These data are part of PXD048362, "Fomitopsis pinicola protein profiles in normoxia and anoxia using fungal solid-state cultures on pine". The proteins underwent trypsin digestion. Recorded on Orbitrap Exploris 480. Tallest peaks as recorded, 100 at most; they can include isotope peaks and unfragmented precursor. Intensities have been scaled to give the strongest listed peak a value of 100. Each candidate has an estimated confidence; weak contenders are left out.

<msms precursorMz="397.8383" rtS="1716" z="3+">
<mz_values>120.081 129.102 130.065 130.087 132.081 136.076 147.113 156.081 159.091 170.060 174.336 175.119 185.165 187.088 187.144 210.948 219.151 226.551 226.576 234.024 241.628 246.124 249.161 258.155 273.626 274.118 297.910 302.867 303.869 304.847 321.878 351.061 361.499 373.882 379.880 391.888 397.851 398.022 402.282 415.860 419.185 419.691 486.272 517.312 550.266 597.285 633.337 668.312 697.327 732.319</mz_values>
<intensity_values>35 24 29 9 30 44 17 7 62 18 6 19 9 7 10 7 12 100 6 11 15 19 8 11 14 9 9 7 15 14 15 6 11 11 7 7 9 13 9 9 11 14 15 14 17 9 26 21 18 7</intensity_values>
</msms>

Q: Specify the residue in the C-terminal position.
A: Arginine, written R.

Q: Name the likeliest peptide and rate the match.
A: WSWADSHM[Oxidation]R
Match probability: 0.98

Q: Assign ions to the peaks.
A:
159.09 → immonium W
175.12 → y1
241.63 → y4-CH4SO 2+
246.12 → a2
258.16 → y2-CH4SO
273.63 → y4 2+
274.12 → b2
668.31 → y6-CH4SO
732.32 → y6